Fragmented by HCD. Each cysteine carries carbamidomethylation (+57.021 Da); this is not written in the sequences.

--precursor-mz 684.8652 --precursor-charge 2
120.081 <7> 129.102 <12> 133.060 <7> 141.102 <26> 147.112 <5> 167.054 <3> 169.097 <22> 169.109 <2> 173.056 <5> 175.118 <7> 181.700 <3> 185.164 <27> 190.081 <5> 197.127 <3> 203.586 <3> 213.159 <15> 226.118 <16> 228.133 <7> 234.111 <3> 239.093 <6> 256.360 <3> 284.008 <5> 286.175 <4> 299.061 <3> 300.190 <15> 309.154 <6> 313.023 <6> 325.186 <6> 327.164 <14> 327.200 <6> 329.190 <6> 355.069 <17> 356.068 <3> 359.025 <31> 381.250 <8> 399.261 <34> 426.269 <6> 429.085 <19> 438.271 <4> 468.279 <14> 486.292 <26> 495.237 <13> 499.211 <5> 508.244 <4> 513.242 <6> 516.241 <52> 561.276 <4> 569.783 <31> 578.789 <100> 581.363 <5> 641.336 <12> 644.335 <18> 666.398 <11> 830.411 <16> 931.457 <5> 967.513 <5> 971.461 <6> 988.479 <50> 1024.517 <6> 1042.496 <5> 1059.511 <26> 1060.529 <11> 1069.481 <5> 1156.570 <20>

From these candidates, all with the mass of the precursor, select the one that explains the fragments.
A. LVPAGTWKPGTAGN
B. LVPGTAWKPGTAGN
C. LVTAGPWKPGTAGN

A. Totals of matched b and y ions: 13 for A, 10 for B and 8 for C.

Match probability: 99%
Fragment annotation: y1 133.060, y2 190.081, y6 516.241, y7 644.335, y8 830.411, y9 931.457, y10 988.479, y11 1059.511, y12 1156.570, y12^2 578.789, b2 213.159, b4 381.250, b5 438.271, y2-NH3 173.056, y6-NH3 499.211, y10-NH3 971.461, y11-NH3 1042.496, y12-H2O^2 569.783, a2 185.164, int PA-CO 141.102, int PA 169.097, int VP 197.127, int PAG 226.118, int VPAG 325.186, int PAGT 327.164, int PAGTW 513.242, int PAGTWK 641.336